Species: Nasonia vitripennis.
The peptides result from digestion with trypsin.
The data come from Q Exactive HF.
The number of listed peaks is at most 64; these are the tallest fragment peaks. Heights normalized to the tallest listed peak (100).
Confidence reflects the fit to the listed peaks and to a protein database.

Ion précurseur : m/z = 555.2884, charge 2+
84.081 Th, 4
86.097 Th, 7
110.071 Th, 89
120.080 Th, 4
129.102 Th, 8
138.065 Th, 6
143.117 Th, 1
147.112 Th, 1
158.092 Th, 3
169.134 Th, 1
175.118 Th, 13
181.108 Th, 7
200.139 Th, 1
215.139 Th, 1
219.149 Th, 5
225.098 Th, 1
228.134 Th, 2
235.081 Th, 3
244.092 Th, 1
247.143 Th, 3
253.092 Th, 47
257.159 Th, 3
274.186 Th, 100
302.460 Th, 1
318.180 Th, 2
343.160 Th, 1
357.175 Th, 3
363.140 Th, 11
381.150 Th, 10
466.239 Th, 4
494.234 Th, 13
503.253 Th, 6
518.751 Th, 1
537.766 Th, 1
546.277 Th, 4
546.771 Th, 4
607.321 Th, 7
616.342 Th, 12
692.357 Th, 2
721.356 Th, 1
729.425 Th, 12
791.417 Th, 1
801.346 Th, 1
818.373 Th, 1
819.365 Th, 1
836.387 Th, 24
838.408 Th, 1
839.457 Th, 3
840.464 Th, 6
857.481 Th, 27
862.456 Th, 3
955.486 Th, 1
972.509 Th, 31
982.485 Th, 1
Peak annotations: [(175.118, "y(1) +R"), (274.186, "y(2) +V"), (503.253, "y(4) +ND"), (616.342, "y(5) +L"), (729.425, "y(6) +L"), (857.481, "y(7) +Q"), (972.509, "y(8) +D"), (253.092, "b(2) +HD"), (381.150, "b(3) +Q"), (494.234, "b(4) +L"), (607.321, "b(5) +L"), (721.356, "b(6) +N"), (836.387, "b(7) +D"), (158.092, "y(1)-17"), (257.159, "y(2)-17"), (955.486, "y(8)-17"), (235.081, "b(2)-18"), (363.140, "b(3)-18"), (818.373, "b(7)-18"), (819.365, "b(7)-17"), (225.098, "a(2)"), (466.239, "a(4)"), (546.277, "precursor-18(2+)"), (546.771, "precursor-17(2+)"), (200.139, "internal-LN-28"), (228.134, "internal-LN"), (244.092, "internal-DQ"), (343.160, "internal-LND"), (357.175, "internal-DQL"), (86.097, "L/I immonium"), (110.071, "H immonium")]
Sequence: HDQLLNDVR 0.99
Mods: none; Molecular formula: C46H76N16O16; Precursor error: -0.2 ppm; Share of listed intensity explained: 87%; Protein: pyridoxal 5'-phosphate synthase (100678935, A0A7M7QIQ2); Order taken from the database: none